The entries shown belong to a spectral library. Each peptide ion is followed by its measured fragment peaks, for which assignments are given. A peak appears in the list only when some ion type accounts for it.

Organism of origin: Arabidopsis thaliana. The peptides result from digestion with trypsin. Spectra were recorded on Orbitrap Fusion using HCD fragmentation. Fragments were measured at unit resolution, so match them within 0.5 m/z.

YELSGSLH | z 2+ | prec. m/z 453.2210
207.2 (354) [y4^2]
265.1 (1000) [a2]
269.1 (203) [y2]
293.1 (471) [b2]
339.2 (156) [y3-NH3]
413.2 (237) [y4]
500.3 (431) [y5]
501.3 (128) [y5 isotope]
613.4 (569) [y6]
614.4 (187) [y6 isotope]
742.4 (274) [y7]
743.4 (153) [y7 isotope]
Probability correct: 99%

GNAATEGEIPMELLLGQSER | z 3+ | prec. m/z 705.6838
243.1 (167) [b3]
314.2 (50) [b4]
391.2 (51) [y3]
471.2 (109) [b10^2]
519.3 (94) [y4]
576.4 (1000) [y5]
577.4 (294) [y5 isotope]
637.3 (93) [y11^2]
689.4 (554) [y6]
690.4 (245) [y6 isotope]
712.3 (54) [b8-H2O]
713.3 (75) [b8-NH3]
730.3 (63) [b8]
802.5 (248) [y7]
803.5 (139) [y7 isotope]
825.4 (84) [b9-H2O]
826.4 (105) [b9-NH3]
827.4 (73) [b9-NH3 isotope]
843.4 (169) [b9]
915.6 (104) [y8]
916.6 (63) [y8 isotope]
1044.6 (83) [y9]
1200.6 (124) [b12]
1201.5 (69) [b12 isotope]
1272.7 (163) [y11]
1273.7 (130) [y11 isotope]
Probability correct: 99%

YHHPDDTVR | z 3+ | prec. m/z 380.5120
273.2 (270) [a2]
274.2 (244) [y2]
301.1 (704) [b2]
303.0 (264) [y5^2]
351.6 (156) [y6^2]
375.2 (629) [y3]
420.3 (409) [y7^2]
438.2 (309) [b3]
490.3 (728) [y4]
491.3 (234) [y4 isotope]
587.3 (164) [y5-H2O]
605.3 (695) [y5]
606.3 (291) [y5 isotope]
702.4 (1000) [y6]
Probability correct: 99%

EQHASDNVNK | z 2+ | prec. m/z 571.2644
241.2 (83) [b2-NH3]
244.2 (67) [y2-NH3]
261.1 (499) [y2]
360.3 (91) [y3]
377.2 (202) [b3-H2O]
395.2 (308) [b3]
442.9 (704) [y8^2]
466.1 (138) [b4]
507.0 (90) [y9^2]
525.3 (75) [a5]
535.2 (115) [b5-H2O]
553.2 (90) [b5]
562.5 (1000) [prec-H2O^2]
589.3 (107) [y5]
650.2 (101) [b6-H2O]
676.4 (424) [y6]
677.4 (113) [y6 isotope]
747.2 (419) [y7]
748.3 (241) [y7 isotope]
764.2 (295) [b7-H2O]
765.2 (109) [b7-H2O isotope]
782.3 (189) [b7]
863.5 (128) [b8-H2O]
881.4 (196) [b8]
884.5 (404) [y8]
885.5 (172) [y8 isotope]
Probability correct: 99%